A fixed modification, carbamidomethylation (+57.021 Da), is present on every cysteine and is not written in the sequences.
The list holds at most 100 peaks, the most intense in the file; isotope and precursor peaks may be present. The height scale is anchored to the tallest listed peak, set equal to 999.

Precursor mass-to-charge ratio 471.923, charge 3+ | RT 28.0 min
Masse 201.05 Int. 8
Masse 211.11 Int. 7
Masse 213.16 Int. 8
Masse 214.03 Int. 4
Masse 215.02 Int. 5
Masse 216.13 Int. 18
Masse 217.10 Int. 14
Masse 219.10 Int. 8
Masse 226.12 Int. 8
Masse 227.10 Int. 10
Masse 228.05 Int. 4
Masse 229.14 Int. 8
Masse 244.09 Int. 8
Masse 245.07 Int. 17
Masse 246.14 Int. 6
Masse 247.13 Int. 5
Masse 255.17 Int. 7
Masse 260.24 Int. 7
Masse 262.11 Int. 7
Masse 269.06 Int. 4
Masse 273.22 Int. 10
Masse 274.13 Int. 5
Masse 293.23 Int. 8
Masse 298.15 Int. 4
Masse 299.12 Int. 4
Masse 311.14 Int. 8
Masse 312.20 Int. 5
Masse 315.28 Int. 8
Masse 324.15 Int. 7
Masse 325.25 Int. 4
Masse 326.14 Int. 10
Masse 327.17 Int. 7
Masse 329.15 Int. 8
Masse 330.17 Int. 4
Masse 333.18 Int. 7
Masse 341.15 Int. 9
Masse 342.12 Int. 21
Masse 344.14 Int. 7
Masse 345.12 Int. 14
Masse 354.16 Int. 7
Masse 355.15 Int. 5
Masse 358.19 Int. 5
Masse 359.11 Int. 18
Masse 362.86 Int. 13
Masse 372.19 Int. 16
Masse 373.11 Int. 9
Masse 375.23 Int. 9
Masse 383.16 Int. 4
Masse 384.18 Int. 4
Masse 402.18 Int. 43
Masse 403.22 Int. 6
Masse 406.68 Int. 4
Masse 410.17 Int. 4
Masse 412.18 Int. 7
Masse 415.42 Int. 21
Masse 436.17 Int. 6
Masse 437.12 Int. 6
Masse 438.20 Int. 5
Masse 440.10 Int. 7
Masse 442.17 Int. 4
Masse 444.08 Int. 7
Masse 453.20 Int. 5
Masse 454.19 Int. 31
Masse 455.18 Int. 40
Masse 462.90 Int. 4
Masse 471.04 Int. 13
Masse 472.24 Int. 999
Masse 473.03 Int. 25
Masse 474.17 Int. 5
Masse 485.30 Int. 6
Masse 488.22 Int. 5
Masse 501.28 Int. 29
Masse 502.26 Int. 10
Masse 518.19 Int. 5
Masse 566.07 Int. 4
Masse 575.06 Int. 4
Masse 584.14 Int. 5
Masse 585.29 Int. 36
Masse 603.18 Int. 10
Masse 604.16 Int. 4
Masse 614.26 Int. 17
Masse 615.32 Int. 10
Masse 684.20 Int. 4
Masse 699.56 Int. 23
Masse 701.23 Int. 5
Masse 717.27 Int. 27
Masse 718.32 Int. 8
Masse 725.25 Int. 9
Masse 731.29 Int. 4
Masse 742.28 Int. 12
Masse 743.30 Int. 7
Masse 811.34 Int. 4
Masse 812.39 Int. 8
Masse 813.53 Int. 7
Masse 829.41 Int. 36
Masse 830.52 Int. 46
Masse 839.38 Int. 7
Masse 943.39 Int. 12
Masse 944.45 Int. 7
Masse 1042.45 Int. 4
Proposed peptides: {"VGSQVIINTSHMK": "99%"}
Modified residues: none; Elemental formula: C60H104N18O19S; Monoisotopic mass: 1412.7446 Da; Explained intensity: 10%; Cleavages seen: 6 of 12; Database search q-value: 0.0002; Source protein: Uncharacterized protein YdhK (ydhK, O05503); Protein positions: 84-96; Organism: Bacillus subtilis; Neutral mass: 1412.747 Da; Order not fixed by the main ion series: V1-S3, T9-K13
Fragment ions:
* 603.18 = y5
* 717.27 = y6
* 359.11 = y6^2+
* 830.52 = y7
* 943.39 = y8
* 1042.45 = y9
* 244.09 = b3
* 372.19 = b4
* 584.14 = b6
* 811.34 = b8
* 354.16 = b4-18
* 453.20 = b5-18
* 216.13 = a3
* 604.16 = y5 isotope
* 718.32 = y6 isotope
* 944.45 = y8 isotope

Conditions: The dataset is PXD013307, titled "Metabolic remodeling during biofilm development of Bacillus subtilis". Sample origin: Bacillus subtilis subsp. subtilis NCIB 3610 = ATCC 6051 = DSM 10. Sample details: strain: NCIB 3610; material: pellicle biofilm cells; time: 28 h. Enzyme used for proteolysis: trypsin. Fragmented by HCD. Fragment masses are of low resolution, good to about 0.5 m/z.